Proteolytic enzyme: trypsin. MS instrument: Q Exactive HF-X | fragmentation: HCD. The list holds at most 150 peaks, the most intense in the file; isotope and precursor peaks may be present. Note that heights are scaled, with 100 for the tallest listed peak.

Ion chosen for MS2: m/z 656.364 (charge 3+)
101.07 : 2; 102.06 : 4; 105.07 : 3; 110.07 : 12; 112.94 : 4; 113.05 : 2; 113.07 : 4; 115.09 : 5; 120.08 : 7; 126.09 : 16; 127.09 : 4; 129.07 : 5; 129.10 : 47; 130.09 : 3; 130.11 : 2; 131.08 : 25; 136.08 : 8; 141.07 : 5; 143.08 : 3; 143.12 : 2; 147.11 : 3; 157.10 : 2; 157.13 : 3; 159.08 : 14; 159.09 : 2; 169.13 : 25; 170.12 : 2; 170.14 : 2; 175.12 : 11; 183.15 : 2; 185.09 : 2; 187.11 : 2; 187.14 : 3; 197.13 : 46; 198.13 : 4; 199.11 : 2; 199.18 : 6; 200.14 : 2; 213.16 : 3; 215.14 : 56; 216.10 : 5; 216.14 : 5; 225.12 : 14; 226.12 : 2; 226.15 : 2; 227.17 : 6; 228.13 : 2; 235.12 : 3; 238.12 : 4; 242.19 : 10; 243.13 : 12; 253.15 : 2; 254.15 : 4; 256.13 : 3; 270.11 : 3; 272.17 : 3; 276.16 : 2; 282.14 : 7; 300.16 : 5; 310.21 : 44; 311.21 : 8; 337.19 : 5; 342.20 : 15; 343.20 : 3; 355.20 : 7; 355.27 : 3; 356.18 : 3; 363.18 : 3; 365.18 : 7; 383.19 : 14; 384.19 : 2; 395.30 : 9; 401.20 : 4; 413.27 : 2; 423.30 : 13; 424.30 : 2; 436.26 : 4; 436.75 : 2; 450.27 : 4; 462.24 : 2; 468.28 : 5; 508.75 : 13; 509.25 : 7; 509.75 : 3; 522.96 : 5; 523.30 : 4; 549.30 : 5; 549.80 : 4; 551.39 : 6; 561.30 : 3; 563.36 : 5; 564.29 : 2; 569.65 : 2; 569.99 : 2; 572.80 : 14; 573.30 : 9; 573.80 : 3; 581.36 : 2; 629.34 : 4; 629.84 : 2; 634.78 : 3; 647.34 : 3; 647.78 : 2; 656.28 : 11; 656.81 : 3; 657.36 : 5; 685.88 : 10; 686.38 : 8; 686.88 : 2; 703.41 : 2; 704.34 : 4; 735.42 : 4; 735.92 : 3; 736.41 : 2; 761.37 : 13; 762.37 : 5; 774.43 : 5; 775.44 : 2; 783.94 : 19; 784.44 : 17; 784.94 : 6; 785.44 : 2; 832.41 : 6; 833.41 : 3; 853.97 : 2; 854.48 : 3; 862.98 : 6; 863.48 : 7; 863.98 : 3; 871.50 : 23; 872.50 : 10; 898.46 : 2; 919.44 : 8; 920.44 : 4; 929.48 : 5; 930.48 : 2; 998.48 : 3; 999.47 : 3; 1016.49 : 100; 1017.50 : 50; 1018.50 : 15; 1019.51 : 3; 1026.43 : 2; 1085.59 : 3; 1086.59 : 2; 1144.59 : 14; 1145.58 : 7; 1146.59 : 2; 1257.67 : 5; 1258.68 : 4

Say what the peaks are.
y1 +R = 175.12; y3 +GM = 363.18; y8 = 761.37; y9 +A = 832.41; y10 +S = 919.44; y11 +P = 1016.49; y11^2 = 508.75; y12 +K = 1144.59; y12^2 = 572.80; y13 +L = 1257.67; y13^2 = 629.34; y14^2 +L = 685.88; y15^2 +V = 735.42; y16^2 +P = 783.94; y18^2 +GT = 862.98; b2 +EI = 243.13; b3 +G = 300.16; b4 +T = 401.20; y11-H2O = 998.48; y11-NH3 = 999.47; y12-NH3^2 = 564.29; y18-H2O^2 = 853.97; b2-H2O = 225.12; b3-H2O = 282.14; b4-H2O = 383.19; a1 = 102.06; a2 = 215.14; int. AG-CO = 101.07; int. AG = 129.07; int. GT-CO = 131.08; int. GT-H2O = 141.07; int. PS-CO = 157.10; int. GT = 159.08; int. PV-CO = 169.13; int. PS = 185.09; int. PV = 197.13; int. TP = 199.11; int. LL-CO = 199.18; int. GK[Acetyl]-CO = 200.14; int. VL = 213.16; int. SAG = 216.10; int. KP = 226.15; int. LL = 227.17; int. GK[Acetyl] = 228.13; int. GTP-H2O = 238.12; int. LK = 242.19; int. GTP = 256.13; int. PVL = 310.21; int. GTPV = 355.20; int. LLK = 355.27; int. PVLL = 423.30; int. PVLLK = 551.39; imm K(ac)-NH3 = 126.09; imm K(ac) = 143.12; int. PV-CO 13C = 170.14; int. PV 13C = 198.13; a2 13C = 216.14; int. PVL 13C = 311.21; b4-H2O 13C = 384.19; int. PVLL 13C = 424.30; y11^2 13C = 509.25; y11^2 13C2 = 509.75; y12^2 13C = 573.30; y12^2 13C2 = 573.80; y14^2 13C = 686.38; y15^2 13C = 735.92; y8 13C = 762.37; y16^2 13C = 784.44; y16^2 13C2 = 784.94; y16^2 13C3 = 785.44; y18-H2O^2 13C = 854.48; y18^2 13C = 863.48; y18^2 13C2 = 863.98; y10 13C = 920.44; y11 13C = 1017.50; y11 13C2 = 1018.50; y12 13C = 1145.58; y12 13C2 = 1146.59; y13 13C = 1258.68

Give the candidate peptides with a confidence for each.
EIGTPVLLKPSAGGGGK[Acetyl]GMR
Conf.: almost certain, 99%
Alternatives: n/a

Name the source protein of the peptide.
Biotin-dependent 3-methylcrotonyl-coenzyme A carboxylase alpha1 subunit (accC, Q9L076), residues 150 to 169.

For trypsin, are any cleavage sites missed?
Missed cleavages: none.